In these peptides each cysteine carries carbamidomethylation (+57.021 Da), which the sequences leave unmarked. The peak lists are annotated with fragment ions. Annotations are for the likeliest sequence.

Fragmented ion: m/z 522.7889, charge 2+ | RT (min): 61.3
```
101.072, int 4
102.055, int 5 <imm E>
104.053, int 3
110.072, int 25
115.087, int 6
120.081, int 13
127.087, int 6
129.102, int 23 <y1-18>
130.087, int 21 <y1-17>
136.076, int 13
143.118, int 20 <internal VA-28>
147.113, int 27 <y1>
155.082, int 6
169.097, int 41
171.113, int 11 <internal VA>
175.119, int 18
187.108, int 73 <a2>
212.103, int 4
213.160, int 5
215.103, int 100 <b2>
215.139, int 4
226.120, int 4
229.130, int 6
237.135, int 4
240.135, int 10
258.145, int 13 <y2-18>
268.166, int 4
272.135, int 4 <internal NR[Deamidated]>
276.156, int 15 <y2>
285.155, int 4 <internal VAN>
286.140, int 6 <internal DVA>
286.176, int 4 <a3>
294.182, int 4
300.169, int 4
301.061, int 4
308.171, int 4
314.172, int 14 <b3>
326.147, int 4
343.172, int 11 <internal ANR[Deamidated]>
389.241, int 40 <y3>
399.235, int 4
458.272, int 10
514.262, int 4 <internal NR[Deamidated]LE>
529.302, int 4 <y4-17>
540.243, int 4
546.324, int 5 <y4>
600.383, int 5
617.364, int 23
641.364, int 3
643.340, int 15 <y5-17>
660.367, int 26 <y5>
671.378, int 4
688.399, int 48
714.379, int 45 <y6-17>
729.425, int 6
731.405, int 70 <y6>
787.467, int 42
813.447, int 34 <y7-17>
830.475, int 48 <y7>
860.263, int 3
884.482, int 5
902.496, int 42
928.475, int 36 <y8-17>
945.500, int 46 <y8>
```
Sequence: VDVANR[Deamidated]LEK - 99%
Modified residues: citrullination on R6
Precursor error: +2.0 ppm
Cleavages seen: 8 of 8
Precursor neutral mass: 1043.563 Da
Order not fixed by the main ion series: none

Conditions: The analysed material came from Homo sapiens. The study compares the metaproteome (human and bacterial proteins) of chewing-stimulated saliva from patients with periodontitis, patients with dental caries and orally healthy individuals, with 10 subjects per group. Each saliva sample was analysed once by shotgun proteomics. Experimental condition: material: stimulated saliva; extract: LysC and trypsin digest; method: nano-LC C18 reversed phase, Q Exactive HF, top12 DDA HCD. The protein sample was treated with trypsin for digestion. The fragmentation method was HCD.